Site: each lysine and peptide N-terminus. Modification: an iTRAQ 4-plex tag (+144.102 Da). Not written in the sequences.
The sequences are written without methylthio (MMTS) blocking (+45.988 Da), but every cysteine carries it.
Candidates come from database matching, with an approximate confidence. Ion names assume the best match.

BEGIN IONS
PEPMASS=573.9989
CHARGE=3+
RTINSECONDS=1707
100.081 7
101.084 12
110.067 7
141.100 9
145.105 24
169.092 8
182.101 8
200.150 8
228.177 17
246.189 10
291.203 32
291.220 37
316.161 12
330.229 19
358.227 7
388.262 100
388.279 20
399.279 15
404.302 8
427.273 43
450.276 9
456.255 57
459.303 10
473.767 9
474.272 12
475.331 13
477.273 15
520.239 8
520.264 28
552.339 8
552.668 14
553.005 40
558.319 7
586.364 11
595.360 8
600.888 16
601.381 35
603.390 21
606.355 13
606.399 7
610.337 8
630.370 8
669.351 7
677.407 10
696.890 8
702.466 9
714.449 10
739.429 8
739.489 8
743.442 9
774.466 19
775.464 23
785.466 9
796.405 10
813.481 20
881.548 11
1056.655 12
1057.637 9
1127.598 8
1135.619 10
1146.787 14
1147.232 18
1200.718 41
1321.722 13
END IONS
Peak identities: 291.22 -> y1; 388.26 -> y2; 427.27 -> PGK internal; 456.26 -> b3-CH4SO; 459.30 -> y3; 473.77 -> b6++; 520.26 -> b3; 552.34 -> y8++; 552.67 -> precursor-CH4SO+++; 677.41 -> y5; 774.47 -> y6; 1200.72 -> y9
Putative IDs: {"M[Oxidation]LDPGKPAFAPK": "99%"}
Modified residues: oxidation on M1
Precursor neutral mass: 1718.975 Da

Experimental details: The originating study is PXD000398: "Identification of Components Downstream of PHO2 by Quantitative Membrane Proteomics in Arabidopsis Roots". The sample was taken from Arabidopsis thaliana. Sample details: material: root; fraction: SCX fraction 48. The proteins were cleaved with trypsin. Spectra were acquired on TripleTOF 5600.